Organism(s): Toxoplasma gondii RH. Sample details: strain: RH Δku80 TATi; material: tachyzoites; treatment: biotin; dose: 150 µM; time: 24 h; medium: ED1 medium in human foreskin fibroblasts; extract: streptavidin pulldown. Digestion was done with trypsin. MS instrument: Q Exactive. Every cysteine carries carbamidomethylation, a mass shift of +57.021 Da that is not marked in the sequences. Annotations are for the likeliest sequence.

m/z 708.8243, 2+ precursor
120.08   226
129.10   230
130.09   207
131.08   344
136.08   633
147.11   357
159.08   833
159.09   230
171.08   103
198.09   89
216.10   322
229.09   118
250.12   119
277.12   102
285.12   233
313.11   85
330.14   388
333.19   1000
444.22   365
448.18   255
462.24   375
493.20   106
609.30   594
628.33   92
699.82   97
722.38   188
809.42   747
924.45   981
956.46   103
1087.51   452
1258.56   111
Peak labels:
| m/z | ion |
|---|---|
| 120.08 | imm. F |
| 129.10 | y1-H2O |
| 130.09 | y1-NH3 |
| 131.08 | a2 |
| 136.08 | imm. Y |
| 147.11 | y1 |
| 159.08 | b2 |
| 159.09 | imm. W |
| 198.09 | b3-H2O |
| 216.10 | b3 |
| 229.09 | int(GGN) |
| 277.12 | int(FE) |
| 313.11 | b4-NH3 |
| 330.14 | b4 |
| 333.19 | y2 |
| 444.22 | y3-H2O |
| 462.24 | y3 |
| 493.20 | b5 |
| 609.30 | y4 |
| 699.82 | prec-H2O^2 |
| 722.38 | y5 |
| 809.42 | y6 |
| 924.45 | y7 |
| 1087.51 | y8 |
| 1258.56 | y10 |
Peptide: TGGNYDSLFEWK
Confidence: 0.99
Calculated monoisotopic mass: 1415.6357 Da
Error: -1.2 ppm
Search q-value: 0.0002
Protein: Mucin, putative (BN1205_024730, B6KJG3)
Location: 419-430
Taxon: Toxoplasma gondii